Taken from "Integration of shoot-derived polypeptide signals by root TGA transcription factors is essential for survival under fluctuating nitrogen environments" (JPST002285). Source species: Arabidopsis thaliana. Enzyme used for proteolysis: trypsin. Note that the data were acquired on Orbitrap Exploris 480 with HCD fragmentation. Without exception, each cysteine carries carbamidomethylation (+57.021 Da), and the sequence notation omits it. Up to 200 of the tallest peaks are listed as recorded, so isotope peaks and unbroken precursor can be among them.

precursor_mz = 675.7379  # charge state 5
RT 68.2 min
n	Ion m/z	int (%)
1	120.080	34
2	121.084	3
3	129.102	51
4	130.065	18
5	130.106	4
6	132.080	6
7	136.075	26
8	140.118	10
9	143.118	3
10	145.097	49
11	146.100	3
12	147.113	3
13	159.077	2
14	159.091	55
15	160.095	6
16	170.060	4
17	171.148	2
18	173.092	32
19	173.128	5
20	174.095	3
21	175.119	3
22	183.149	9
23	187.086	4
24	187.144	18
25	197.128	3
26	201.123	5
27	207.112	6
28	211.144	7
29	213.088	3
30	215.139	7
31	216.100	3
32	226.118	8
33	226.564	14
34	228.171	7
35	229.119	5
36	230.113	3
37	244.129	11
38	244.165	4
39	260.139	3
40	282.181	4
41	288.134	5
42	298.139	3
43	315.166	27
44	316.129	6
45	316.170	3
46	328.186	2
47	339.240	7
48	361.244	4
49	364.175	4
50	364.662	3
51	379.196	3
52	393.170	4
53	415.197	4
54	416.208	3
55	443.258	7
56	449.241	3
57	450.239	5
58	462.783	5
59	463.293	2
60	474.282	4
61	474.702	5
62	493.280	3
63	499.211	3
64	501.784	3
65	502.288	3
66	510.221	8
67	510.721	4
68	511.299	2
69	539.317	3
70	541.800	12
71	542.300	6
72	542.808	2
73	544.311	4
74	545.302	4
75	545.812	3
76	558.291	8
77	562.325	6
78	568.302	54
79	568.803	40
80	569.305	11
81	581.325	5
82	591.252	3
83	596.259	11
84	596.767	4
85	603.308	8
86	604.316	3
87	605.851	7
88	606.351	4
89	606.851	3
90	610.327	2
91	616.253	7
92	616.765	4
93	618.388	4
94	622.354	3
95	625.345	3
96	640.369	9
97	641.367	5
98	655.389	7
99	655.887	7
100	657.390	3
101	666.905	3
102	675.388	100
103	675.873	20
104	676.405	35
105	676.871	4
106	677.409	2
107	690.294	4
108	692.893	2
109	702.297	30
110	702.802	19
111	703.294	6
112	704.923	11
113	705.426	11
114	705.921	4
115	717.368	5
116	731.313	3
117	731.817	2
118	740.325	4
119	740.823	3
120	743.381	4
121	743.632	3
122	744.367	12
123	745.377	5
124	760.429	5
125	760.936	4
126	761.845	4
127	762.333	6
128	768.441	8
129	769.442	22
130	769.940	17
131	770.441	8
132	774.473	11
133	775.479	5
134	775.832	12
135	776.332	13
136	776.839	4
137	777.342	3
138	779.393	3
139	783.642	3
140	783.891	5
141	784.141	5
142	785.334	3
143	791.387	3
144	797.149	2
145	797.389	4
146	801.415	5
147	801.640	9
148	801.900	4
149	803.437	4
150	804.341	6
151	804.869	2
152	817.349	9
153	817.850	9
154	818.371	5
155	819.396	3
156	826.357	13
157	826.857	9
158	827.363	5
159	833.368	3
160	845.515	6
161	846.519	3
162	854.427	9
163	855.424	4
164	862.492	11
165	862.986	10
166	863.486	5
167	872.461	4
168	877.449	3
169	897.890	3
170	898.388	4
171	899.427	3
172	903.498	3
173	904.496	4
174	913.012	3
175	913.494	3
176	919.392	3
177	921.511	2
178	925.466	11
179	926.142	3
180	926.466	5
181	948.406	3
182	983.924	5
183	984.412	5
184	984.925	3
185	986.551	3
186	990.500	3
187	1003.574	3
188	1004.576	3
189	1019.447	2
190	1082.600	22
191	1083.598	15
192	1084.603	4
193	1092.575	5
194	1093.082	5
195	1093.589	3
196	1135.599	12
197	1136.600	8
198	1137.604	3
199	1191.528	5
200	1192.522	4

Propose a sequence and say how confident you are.
TAAYGHFGRDDPDFTWEVVKPLKWDKPQA - 99%

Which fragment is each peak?
120.080  imm. F
121.084  imm. F iso1
136.075  imm. Y
145.097  a2
146.100  a2 iso1
159.091  imm. W
160.095  imm. W iso1
173.092  b2
174.095  b2 iso1
183.149  int(PL-CO)
201.123  int(EV-CO)
211.144  int(PL)
213.088  int(DP)
226.118  b3-H2O
228.171  int(VK)
229.119  int(EV)
244.129  b3
260.139  int(TW-CO)
288.134  int(TW)
298.139  y3-NH3
315.166  y3
316.129  int(WE)
316.170  y3 iso1
328.186  int(EVV)
339.240  int(KPL)
364.175  y6-NH3++
415.197  int(WEV)
443.258  y4
493.280  y8++
541.800  y9++
542.300  y9++ iso1
558.291  y5
596.259  b11++
605.851  y10++
606.351  y10++ iso1
606.851  y10++ iso2
655.389  y11++
655.887  y11++ iso1
702.297  b13++
702.802  b13++ iso1
704.923  y12++
705.426  y12++ iso1
705.921  y12++ iso2
744.367  y6
745.377  y6 iso1
760.429  y13-H2O++
760.936  y13-H2O++ iso1
768.441  int(PLKWDK)
769.442  y13++
769.940  y13++ iso1
770.441  y13++ iso2
775.832  b14++
776.332  b14++ iso1
776.839  b14++ iso2
777.342  b14++ iso3
797.389  b21+++
817.349  b15-H2O++
817.850  b15-H2O++ iso1
826.357  b15++
826.857  b15++ iso1
827.363  b15++ iso2
862.492  y14++
862.986  y14++ iso1
863.486  y14++ iso2
872.461  y7
904.496  y15-NH3++
913.012  y15++
919.392  b16++
925.466  y23+++
983.924  b17++
986.551  y16++
1082.600  y9
1083.598  y9 iso1
1084.603  y9 iso2
1092.575  y18++
1093.082  y18++ iso1
1093.589  y18++ iso2
1191.528  b11
1192.522  b11 iso1

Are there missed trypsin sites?
2, after R9 and K23.

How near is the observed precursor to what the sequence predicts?
The error is +0.3 ppm, given a calculated m/z of 675.7377.

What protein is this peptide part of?
S-adenosylmethionine synthase 1 (SAM1, P23686), residues 365 to 393 (other genes whose proteins hold it: 3).